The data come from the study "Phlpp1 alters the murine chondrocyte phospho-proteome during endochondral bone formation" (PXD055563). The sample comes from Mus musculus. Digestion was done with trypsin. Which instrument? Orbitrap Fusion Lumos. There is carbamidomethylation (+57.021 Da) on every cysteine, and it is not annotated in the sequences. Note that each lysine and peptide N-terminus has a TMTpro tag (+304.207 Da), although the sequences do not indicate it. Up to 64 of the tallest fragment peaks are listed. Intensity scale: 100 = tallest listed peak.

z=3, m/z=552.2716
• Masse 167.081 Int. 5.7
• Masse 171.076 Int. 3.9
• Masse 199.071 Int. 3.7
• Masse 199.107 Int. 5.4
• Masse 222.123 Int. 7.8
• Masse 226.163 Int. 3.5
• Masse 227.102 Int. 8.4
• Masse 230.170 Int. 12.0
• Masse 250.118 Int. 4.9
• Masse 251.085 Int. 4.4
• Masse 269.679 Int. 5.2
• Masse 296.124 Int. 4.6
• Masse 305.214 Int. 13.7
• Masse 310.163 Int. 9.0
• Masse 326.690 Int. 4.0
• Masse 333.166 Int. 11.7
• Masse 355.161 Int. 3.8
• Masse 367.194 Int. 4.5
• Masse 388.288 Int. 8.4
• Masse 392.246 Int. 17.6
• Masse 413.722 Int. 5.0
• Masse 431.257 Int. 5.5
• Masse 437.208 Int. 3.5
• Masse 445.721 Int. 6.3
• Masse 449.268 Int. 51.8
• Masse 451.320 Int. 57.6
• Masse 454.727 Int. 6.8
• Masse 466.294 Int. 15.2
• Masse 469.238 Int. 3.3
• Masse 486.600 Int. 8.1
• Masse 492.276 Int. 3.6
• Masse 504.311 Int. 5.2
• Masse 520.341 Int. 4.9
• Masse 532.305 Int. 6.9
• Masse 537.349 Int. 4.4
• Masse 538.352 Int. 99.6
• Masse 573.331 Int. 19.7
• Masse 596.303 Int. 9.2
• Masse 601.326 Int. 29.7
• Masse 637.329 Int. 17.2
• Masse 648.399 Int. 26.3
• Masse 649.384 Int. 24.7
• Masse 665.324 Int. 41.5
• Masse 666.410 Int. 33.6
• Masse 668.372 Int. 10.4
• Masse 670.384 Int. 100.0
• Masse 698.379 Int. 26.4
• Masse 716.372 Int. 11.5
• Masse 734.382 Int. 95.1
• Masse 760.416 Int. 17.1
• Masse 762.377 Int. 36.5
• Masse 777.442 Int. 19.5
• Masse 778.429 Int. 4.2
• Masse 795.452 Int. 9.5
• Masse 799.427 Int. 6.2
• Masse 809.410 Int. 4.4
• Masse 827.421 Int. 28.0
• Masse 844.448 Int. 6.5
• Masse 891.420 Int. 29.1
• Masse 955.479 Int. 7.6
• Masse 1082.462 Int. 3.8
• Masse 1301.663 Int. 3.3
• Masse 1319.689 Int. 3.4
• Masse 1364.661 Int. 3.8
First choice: SGM(ox)S(ph)PEQSK
Estimated probability: 99%
Modified residues: oxidation on M3 and phosphorylation on S4
Calculated monoisotopic mass: 1653.7930 Da
Error: -0.0 ppm
Intensity explained: 49%
From protein: Serine/arginine repetitive matrix protein 2 (Srrm2, Q8BTI8)
Protein positions: 1094-1102
Neutral mass: 1653.793 Da
Assignments: 199.107 (int PE-CO) | 226.163 (y1(2+)) | 227.102 (int PE) | 269.679 (y2(2+)) | 305.214 (intact tag) | 355.161 (int PEQ) | 392.246 (b1) | 431.257 (b2-H2O) | 449.268 (b2) | 451.320 (y1) | 520.341 (y2-H2O) | 532.305 (b3-CH4SO) | 538.352 (y2) | 596.303 (b3) | 648.399 (y3-H2O) | 649.384 (y3-NH3) | 665.324 (b4-H3PO4) | 666.410 (y3) | 762.377 (b5-H3PO4) | 777.442 (y4-H2O) | 778.429 (y4-NH3) | 795.452 (y4) | 891.420 (b6-H3PO4)